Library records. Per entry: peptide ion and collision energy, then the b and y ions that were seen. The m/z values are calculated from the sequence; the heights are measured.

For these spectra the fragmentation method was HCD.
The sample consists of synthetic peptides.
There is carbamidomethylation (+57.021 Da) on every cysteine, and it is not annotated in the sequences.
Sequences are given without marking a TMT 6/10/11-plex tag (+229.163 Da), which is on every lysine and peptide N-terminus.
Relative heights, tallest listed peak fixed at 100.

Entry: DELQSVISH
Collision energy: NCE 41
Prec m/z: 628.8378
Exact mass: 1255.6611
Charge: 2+
#m/z (Th)|Intensity|annotation
156.077|97|y1
243.109|47|y2
345.197|16|b1
356.193|5|y3
474.240|61|b2
587.324|63|b3
715.382|74|b4
802.414|100|b5
901.483|22|b6
1014.567|5|b7
1101.599|1|b8
$$$$

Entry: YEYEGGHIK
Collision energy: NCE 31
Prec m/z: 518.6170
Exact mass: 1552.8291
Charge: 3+
#m/z (Th)|Intensity|annotation
313.713|33|y3++
342.224|7|y4++
370.734|21|y5++
376.276|85|y1
393.234|4|b1
435.256|2|y6++
489.360|100|y2
516.787|6|y7++
522.276|22|b2
533.246|48|b7++
581.309|3|y8++
589.788|7|b8++
626.419|7|y3
683.440|4|y4
685.339|18|b3
740.462|11|y5
814.382|24|b4
869.504|2|y6
871.404|18|b5
928.425|92|b6
1065.484|6|b7
$$$$

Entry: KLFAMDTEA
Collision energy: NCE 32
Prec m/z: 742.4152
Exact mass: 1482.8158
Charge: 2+
#m/z (Th)|Intensity|annotation
219.098|1|y2
320.145|2|y3
459.812|21|b4++
525.333|13|b5++
582.846|100|b6++
587.428|9|b1
633.370|24|b7++
697.891|28|b8++
700.512|3|b2
847.581|5|b3
918.618|6|b4
1049.658|2|b5
1164.685|5|b6
$$$$

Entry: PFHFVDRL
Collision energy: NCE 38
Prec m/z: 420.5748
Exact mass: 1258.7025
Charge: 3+
#m/z (Th)|Intensity|annotation
132.102|5|y1
288.203|20|y2
306.179|8|b3++
327.223|7|b1
379.713|4|b4++
403.230|9|y3
474.291|100|b2
502.298|40|y4
611.350|17|b3
649.367|38|y5
786.426|7|y6
933.494|3|y7
$$$$

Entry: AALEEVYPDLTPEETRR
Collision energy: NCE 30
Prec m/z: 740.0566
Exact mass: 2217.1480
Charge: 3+
#m/z (Th)|Intensity|annotation
175.119|23|y1
216.638|8|y3++
281.159|6|y4++
301.207|10|b1
331.220|5|y2
372.244|10|b2
394.206|30|y6++
432.268|4|y3
444.730|9|y7++
485.328|18|b3
501.272|59|y8++
558.786|2|y9++
561.310|3|y4
607.312|27|y10++
614.371|31|b4
688.844|10|y11++
690.353|2|y5
738.378|7|y12++
743.414|100|b5
787.406|25|y6
802.899|5|y13++
842.482|77|b6
867.421|2|y14++
888.453|6|y7
923.963|3|y15++
959.481|6|y16++
1001.537|9|y8
1005.545|38|b7
1022.525|7|b16++
1116.564|4|y9
1213.617|17|y10
1217.625|20|b9
1376.680|2|y11
1431.757|2|b11
$$$$

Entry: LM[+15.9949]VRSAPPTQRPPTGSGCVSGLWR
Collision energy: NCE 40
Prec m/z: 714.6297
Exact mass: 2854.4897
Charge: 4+
#m/z (Th)|Intensity|annotation
175.119|100|y1
343.254|32|b1
361.198|13|y2
373.233|10|b4++
416.749|6|b5++
452.268|26|b6++
474.282|6|y3
490.290|16|b2
494.952|6|b11+++
500.794|6|b7++
531.304|16|y4
589.358|6|b3
599.844|10|b9++
618.336|45|y5
638.809|10|y12++
651.664|23|y18+++
660.361|6|b17+++
663.874|6|b10++
713.705|6|b18+++
717.404|26|y6
756.387|6|y21+++
765.386|10|y14++
775.738|3|b20+++
789.410|16|y22+++
794.745|6|b21+++
829.415|13|y15++
877.435|16|y7
928.465|87|y17++
934.456|23|y8
976.992|100|y18++
1012.510|32|y19++
1021.488|16|y9
1056.026|35|y20++
1078.510|35|y10
1179.557|23|y11
1276.610|29|y12
1373.663|74|y13
$$$$

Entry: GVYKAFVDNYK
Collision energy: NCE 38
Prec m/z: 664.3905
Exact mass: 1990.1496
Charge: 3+
#m/z (Th)|Intensity|annotation
287.192|17|b1
376.276|74|y1
386.260|28|b2
453.794|26|b4++
489.313|33|b5++
539.339|18|y2
562.847|61|b6++
612.381|26|b7++
653.382|76|y3
669.895|100|b8++
721.924|10|y8++
726.916|27|b9++
768.409|40|y4
803.456|15|y9++
808.448|14|b10++
852.990|5|y10++
867.477|27|y5
977.618|5|b5
1014.546|15|y6
1085.583|17|y7
1338.782|6|b8
$$$$

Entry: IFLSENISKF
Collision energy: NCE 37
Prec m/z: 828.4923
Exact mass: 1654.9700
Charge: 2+
#m/z (Th)|Intensity|annotation
343.254|100|b1
490.323|92|b2
523.344|30|y2
603.407|52|b3
610.376|62|y3
690.439|29|b4
723.460|24|y4
745.953|27|b9++
819.481|52|b5
837.503|39|y5
933.524|64|b6
966.546|27|y6
1046.608|31|b7
1053.578|63|y7
1133.640|17|b8
1166.662|41|y8
1313.730|66|y9
$$$$

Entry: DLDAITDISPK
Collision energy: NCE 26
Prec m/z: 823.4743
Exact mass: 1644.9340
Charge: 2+
#m/z (Th)|Intensity|annotation
345.197|23|b1
376.276|10|y1
458.281|16|b2
473.328|100|y2
560.361|55|y3
573.308|97|b3
644.345|31|b4
673.445|87|y4
757.429|55|b5
788.472|19|y5
858.477|16|b6
889.519|55|y6
973.504|99|b7
1002.603|16|y7
1073.640|63|y8
1086.588|38|b8
1173.620|50|b9
1188.667|14|y9
1301.751|11|y10
$$$$

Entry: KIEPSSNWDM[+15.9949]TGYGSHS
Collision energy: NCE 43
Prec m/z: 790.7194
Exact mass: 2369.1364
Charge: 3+
#m/z (Th)|Intensity|annotation
106.050|3|y1
243.109|88|y2
294.218|45|b1++
304.127|4|y6++
330.141|14|y3
350.760|25|b2++
387.162|29|y4
415.281|100|b3++
463.807|21|b4++
507.323|39|b5++
550.226|11|y5
550.839|36|b6++
587.428|73|b1
607.247|15|y6
607.861|83|b7++
700.512|28|b2
700.901|14|b8++
758.414|93|b9++
829.555|57|b3
1214.714|22|b7
$$$$

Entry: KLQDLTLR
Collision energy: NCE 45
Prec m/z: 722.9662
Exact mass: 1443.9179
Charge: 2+
#m/z (Th)|Intensity|annotation
175.119|78|y1
288.203|11|y2
389.251|7|y3
472.302|100|b4++
502.335|82|y4
528.845|12|b5++
579.368|7|b6++
587.428|26|b1
617.362|7|y5
700.512|7|b2
745.420|4|y6
828.571|8|b3
858.504|8|y7
943.598|37|b4
1056.682|4|b5
1157.729|2|b6
$$$$

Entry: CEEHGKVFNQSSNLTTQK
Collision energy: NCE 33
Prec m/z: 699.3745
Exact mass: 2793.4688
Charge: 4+
#m/z (Th)|Intensity|annotation
252.671|5|y2++
303.195|11|y3++
353.718|4|y4++
376.276|53|y1
390.201|2|b1
393.176|6|b4++
400.546|5|b6+++
421.687|3|b5++
433.569|8|b7+++
482.592|6|b8+++
504.334|57|y2
519.243|6|b2
520.606|16|b9+++
563.292|35|b10+++
592.303|26|b11+++
600.316|14|b6++
605.382|88|y3
621.314|17|b12+++
648.286|10|b3
649.850|19|b7++
659.328|100|b13+++
697.023|47|b14+++
706.430|74|y4
723.384|14|b8++
730.705|6|b15+++
764.388|2|b16+++
780.406|15|b9++
785.345|3|b4
819.514|8|y5
844.435|11|b10++
887.951|6|b11++
931.467|6|b12++
933.557|5|y6
988.488|28|b13++
1020.589|3|y7
1045.031|5|b14++
1095.554|2|b15++
1107.621|1|y8
$$$$

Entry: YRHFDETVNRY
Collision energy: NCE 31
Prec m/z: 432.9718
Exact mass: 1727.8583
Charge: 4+
#m/z (Th)|Intensity|annotation
182.081|3|y1
275.171|3|b2++
276.150|1|y4++
316.835|25|b5+++
338.182|5|y2
343.700|12|b3++
359.849|3|b6+++
393.531|1|b7+++
417.235|6|b4++
452.225|100|y3
474.748|99|b5++
539.269|61|b6++
549.335|7|b2
551.294|37|y4
589.793|22|b7++
652.341|9|y5
781.384|2|y6
948.489|1|b5
$$$$